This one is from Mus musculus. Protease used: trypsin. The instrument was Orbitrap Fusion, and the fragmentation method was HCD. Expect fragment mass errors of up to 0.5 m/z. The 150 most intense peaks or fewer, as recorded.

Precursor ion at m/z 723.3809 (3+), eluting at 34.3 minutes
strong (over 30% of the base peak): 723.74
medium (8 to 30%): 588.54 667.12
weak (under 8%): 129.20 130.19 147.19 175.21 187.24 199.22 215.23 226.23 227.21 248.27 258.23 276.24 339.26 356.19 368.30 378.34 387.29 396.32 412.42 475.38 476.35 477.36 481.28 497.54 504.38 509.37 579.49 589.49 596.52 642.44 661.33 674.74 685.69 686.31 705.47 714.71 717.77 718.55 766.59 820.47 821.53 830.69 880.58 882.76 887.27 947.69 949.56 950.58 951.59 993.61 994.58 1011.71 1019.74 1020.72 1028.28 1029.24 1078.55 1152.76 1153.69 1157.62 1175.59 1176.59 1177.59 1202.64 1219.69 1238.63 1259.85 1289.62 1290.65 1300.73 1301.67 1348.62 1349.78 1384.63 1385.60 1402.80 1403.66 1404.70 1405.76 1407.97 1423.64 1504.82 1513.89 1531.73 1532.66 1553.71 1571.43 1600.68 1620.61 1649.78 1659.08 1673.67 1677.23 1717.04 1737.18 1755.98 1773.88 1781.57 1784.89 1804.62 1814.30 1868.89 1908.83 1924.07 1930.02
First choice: IGPQLKELNPEEGKMVEEK - 0.99
Precursor error: +0.6 ppm
Explained intensity: 33%
Bond coverage: 14 of 18
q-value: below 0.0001
Organism: Mus musculus
Measured neutral mass: 2167.121 Da
Matched peaks: 129.20 (y1-H2O); 147.19 (y1); 258.23 (y2-H2O); 276.24 (y2); 368.30 (a4); 378.34 (b4-H2O); 387.29 (y3-H2O); 396.32 (b4); 475.38 (y8^2); 497.54 (b9^2); 504.38 (y4); 509.37 (b5); 579.49 (y10-H2O^2); 588.54 (y10^2); 667.12 (y17^3); 717.77 (prec-H2O^3); 820.47 (y7); 830.69 (y14^2); 882.76 (b16^2); 887.27 (y15^2); 949.56 (y8); 950.58 (y8 iso1); 993.61 (b9); 994.58 (b9 iso1); 1011.71 (b18^2); 1028.28 (y18^2); 1078.55 (y9); 1157.62 (y10-H2O); 1175.59 (y10); 1176.59 (y10 iso1); 1202.64 (b11-NH3); 1219.69 (b11); 1289.62 (y11); 1348.62 (b12); 1349.78 (b12 iso1); 1405.76 (b13)